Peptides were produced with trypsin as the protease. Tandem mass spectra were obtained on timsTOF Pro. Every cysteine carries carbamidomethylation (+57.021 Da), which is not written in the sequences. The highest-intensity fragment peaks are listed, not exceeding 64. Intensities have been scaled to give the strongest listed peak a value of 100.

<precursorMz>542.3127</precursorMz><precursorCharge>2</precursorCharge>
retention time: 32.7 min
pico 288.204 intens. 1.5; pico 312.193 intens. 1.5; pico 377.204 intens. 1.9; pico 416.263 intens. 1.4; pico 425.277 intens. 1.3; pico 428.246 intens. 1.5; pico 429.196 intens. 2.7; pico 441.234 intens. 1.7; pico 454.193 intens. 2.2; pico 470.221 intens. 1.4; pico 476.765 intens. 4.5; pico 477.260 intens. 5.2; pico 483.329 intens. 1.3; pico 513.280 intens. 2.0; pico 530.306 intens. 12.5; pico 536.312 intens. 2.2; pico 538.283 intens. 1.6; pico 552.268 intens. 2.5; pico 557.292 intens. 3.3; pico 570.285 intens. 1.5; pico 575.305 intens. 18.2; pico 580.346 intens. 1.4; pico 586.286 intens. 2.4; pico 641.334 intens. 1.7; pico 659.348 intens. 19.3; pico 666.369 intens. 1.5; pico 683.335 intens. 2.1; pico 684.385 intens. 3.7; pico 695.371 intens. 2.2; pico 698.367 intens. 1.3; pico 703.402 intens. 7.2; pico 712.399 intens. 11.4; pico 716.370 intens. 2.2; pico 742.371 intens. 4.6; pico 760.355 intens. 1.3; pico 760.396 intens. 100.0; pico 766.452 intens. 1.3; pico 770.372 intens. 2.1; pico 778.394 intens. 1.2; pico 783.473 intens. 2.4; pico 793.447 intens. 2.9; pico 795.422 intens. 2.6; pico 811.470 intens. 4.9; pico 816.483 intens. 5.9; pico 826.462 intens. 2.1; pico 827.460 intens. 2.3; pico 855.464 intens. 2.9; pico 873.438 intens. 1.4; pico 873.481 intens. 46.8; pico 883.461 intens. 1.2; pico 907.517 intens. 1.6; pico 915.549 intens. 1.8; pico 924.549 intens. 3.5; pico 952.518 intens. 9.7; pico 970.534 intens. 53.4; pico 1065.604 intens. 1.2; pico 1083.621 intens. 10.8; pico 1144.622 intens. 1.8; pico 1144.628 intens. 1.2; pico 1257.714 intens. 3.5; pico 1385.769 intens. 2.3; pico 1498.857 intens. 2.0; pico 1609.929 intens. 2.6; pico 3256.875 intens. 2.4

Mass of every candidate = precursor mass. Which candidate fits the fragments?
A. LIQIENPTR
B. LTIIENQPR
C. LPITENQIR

C
b and y ion matches: 1 for A, 2 for B and 8 for C.

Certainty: confident, 99%
Peak identities: 288.204 [y2] | 312.193 [int. PIT] | 416.263 [y3] | 425.277 [b4] | 441.234 [int. PITE] | 476.765 [y8-H2O^2] | 477.260 [y8-NH3^2] | 513.280 [y4-NH3] | 530.306 [y4] | 536.312 [b5-H2O] | 641.334 [y5-H2O] | 659.348 [y5] | 683.335 [int. PITENQ] | 760.396 [y6] | 855.464 [y7-H2O] | 873.481 [y7] | 952.518 [y8-H2O] | 970.534 [y8] | 1083.621 [precursor]
Apparently also in the isolation window: KLQLNDVIKPTTEK (3+, m/z 542.99): 377.204 [y3] | 483.329 [b4] | 575.305 [y5] | 703.402 [y6] | 712.399 [b6] | 811.470 [b7] | 816.483 [y7] | 915.549 [y8] | 924.549 [b8] | 1144.622 [y10] | 1257.714 [y11] | 1385.769 [y12] | 1498.857 [y13]